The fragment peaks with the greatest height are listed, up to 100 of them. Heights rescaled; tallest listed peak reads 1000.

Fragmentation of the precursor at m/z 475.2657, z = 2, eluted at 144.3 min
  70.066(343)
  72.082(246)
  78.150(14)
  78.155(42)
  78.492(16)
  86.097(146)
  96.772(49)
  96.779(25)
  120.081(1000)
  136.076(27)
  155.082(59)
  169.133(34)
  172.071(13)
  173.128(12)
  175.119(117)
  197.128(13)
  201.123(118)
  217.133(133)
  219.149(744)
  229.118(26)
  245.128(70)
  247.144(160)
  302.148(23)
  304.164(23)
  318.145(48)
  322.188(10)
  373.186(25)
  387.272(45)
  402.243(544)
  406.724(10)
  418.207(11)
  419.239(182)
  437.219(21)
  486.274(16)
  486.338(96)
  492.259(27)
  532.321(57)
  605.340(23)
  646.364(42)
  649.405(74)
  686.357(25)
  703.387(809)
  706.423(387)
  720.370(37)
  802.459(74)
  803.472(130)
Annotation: 175.119 y1 +R | 322.188 y2 +F | 419.239 y3 +P | 532.321 y4 +L | 646.364 y5 +N | 703.387 y6 +G | 802.459 y7 +V | 247.144 b2 +FV | 304.164 b3 +G | 418.207 b4 +N | 686.357 y6-NH3 | 219.149 a2 | 172.071 int GN | 217.133 int PF-CO | 245.128 int PF | 70.066 Imm-P | 72.082 Imm-V | 86.097 Imm-L/I | 120.081 Imm-F
Match: FVGNLPFR (0.99)
Calculated mass: 948.5181 Da
Precursor mass error: -1.4 ppm
Intensity explained: 68%
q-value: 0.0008
Observed mass: 948.517 Da
Order taken from the database: none

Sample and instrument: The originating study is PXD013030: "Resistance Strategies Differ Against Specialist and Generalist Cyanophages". Sample details: organism: Synechococcus; treatment: cyanophage infection. The proteins underwent trypsin digestion. How were the spectra acquired? On Q Exactive, using HCD.